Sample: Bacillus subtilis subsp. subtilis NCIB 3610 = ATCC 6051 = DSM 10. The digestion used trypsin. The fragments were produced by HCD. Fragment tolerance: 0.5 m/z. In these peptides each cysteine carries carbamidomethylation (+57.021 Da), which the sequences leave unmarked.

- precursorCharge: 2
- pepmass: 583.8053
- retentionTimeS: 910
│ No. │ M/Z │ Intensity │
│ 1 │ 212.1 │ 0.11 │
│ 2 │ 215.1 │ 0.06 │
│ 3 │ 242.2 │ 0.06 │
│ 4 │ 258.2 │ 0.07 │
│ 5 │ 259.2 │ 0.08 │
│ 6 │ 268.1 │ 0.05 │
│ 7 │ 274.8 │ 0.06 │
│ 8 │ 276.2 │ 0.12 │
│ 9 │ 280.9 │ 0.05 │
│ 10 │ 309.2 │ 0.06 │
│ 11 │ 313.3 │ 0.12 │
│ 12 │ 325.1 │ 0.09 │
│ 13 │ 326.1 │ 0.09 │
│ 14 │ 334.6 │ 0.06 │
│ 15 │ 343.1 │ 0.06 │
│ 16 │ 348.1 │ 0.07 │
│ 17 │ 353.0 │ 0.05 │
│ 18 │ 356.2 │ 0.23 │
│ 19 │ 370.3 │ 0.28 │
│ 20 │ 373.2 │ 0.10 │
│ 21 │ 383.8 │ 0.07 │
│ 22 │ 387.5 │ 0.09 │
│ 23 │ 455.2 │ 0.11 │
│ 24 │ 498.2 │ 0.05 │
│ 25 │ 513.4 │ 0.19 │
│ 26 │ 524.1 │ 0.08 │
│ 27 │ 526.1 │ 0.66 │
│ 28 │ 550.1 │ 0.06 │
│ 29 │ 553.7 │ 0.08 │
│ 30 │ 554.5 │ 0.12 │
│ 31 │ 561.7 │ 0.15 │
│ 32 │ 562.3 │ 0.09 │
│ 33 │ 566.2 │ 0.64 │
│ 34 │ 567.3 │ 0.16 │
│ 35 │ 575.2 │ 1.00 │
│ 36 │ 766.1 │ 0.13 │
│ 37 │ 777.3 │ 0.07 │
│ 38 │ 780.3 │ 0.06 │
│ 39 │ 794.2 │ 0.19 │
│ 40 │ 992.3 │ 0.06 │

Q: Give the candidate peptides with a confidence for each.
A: RTENGHVPTR
Reliability: confident

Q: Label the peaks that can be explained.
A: p-H2O^2 (575.2), b3-NH3 (370.3), y3-NH3 (356.2), b7 (794.2), y2 (276.2), y4-NH3 or y8^2 (455.2), y3 (373.2), y2-NH3 (259.2), b7-NH3 (777.3), y7 (780.3)